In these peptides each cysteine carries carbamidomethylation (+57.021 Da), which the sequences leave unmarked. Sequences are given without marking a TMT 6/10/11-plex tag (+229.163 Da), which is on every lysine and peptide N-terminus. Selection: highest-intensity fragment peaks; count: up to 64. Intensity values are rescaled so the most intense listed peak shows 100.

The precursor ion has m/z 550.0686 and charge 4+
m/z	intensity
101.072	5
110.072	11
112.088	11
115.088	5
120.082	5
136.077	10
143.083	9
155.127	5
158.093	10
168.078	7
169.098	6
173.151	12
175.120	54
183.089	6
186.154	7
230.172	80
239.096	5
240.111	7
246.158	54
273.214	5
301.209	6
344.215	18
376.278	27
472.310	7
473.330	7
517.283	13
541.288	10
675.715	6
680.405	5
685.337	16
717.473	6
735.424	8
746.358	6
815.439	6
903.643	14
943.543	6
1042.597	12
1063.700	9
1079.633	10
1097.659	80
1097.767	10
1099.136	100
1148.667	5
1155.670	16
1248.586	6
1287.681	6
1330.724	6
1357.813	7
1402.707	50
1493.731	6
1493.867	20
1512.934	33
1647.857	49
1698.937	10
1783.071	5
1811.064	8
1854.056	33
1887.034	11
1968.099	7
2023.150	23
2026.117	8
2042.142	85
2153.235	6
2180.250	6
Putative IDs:
#1 NPEDKPGVTGKPDR: 0.90
Chemical formula: C87[13C]12H164N23[15N]3O29
Calculated monoisotopic mass: 2196.2471 Da
Mass error: -0.8 ppm
Bonds covered: 5 of 13
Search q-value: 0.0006
Organism: Cupriavidus necator
Order not fixed by the main ion series: P2-D4, P6-K11, P12-D13
Fragment assignments:
y1 175.120
y9 1155.670
y10 1512.934
y13 1854.056
b1 344.215
b4 685.337
b5 1042.597
b11 1811.064
b13 2023.150
y1-NH3 158.093
a11 1783.071
prec²⁺ 1099.136
imm. R-NH3 112.088
cleaved tag 230.172

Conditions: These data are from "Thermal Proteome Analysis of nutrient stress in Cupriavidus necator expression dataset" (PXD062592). Material from Cupriavidus necator H16 was analysed. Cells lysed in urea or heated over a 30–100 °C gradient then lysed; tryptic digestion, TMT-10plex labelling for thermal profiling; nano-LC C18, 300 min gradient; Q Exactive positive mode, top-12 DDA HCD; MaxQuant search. Conditions of this sample: strain: H16; material: cells. The digestion used trypsin. The instrument in this experiment was Q Exactive. Note that fragments of known charge are reported as if singly charged.